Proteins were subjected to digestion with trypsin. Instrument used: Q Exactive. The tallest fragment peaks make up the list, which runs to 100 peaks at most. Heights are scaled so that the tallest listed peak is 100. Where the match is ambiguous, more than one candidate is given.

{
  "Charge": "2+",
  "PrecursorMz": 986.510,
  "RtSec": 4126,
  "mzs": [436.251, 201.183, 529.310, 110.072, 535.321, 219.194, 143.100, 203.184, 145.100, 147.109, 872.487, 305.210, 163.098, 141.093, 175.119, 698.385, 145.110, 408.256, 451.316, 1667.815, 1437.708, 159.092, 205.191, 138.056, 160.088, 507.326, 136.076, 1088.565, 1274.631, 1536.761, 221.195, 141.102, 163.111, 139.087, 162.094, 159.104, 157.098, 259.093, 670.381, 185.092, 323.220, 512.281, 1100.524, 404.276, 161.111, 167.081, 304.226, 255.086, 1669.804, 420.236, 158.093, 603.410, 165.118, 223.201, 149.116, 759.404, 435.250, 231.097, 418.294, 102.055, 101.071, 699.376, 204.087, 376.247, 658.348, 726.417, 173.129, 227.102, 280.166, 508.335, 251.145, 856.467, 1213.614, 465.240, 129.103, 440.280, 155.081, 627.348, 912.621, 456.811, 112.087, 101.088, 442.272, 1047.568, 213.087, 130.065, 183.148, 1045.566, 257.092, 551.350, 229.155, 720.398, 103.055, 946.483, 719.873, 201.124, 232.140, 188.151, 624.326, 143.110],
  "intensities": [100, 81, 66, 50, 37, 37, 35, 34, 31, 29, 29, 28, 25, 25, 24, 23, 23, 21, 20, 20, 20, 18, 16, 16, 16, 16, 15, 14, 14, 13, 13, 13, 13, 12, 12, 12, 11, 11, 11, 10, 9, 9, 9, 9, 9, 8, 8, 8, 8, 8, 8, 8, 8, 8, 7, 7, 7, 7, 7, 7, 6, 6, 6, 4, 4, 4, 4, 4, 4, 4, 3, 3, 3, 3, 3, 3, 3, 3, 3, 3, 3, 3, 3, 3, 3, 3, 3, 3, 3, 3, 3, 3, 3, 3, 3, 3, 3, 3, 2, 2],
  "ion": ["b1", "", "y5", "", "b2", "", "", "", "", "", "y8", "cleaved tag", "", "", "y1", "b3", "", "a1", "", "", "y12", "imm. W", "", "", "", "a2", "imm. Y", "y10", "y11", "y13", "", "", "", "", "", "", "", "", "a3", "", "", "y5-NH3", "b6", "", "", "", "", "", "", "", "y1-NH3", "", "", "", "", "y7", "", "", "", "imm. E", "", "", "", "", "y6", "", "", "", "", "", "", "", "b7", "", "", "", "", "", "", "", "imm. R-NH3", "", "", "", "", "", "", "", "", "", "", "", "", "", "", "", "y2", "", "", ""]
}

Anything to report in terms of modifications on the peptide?
The answer is yes: an iTRAQ 8-plex tag on the N-terminus.

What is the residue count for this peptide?
Its length is 14 residues.

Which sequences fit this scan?
  [iTRAQ8plex]-MVYWTDITEPSIGR (0.99)

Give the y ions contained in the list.
y1, y2, y5, y6, y7, y8, y10, y11, y12 and y13.